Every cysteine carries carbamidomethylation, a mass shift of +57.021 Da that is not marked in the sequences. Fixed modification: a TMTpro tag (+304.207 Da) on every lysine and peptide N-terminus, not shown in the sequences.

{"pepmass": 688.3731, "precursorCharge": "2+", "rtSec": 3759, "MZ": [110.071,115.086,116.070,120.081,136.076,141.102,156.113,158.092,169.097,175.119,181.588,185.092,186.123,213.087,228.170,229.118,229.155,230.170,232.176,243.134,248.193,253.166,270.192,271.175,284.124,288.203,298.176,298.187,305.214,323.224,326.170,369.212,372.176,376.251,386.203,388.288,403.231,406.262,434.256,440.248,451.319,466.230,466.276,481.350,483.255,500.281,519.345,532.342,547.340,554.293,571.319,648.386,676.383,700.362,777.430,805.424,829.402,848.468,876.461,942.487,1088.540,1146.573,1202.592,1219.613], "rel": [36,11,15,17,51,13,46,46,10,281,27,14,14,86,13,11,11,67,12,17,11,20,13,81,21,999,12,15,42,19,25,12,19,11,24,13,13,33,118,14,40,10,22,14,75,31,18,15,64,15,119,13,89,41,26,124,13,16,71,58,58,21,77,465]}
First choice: ELEEAPDIR
Probability: 99%
Modified residues: only the fixed ones; Precursor error: +0.1 ppm; Cleavages seen: 8 of 8; From protein: RNA polymerase II subunit A C-terminal domain phosphatase (Ctdp1, Q7TSG2); Protein's organism: Mus musculus; Neutral mass: 1374.732 Da
Peak assignments: 175.119 is y1, 288.203 is y2, 403.231 is y3, 500.281 is y4, 571.319 is y5, 700.362 is y6, 829.402 is y7, 942.487 is y8, 434.256 is b1, 547.340 is b2, 676.383 is b3, 805.424 is b4, 876.461 is b5, 1088.540 is b7, 158.092 is y1-NH3, 270.192 is y2-H2O, 271.175 is y2-NH3, 386.203 is y3-NH3, 483.255 is y4-NH3, 554.293 is y5-NH3, 406.262 is a1, 519.345 is a2, 648.386 is a3, 777.430 is a4, 848.468 is a5, 141.102 is int(AP-CO), 169.097 is int(AP), 185.092 is int(PD-CO), 213.087 is int(PD), 229.118 is int(DI), 243.134 is int(LE), 284.124 is int(APD), 326.170 is int(PDI), 372.176 is int(LEE), 305.214 is intact tag

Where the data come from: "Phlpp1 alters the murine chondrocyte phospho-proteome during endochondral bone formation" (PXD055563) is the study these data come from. The sample derives from Mus musculus. The sample: material: chondrocytes; extract: total protein (unenriched); fraction: 06. Proteins were proteolysed with trypsin. Data acquired on Orbitrap Fusion Lumos.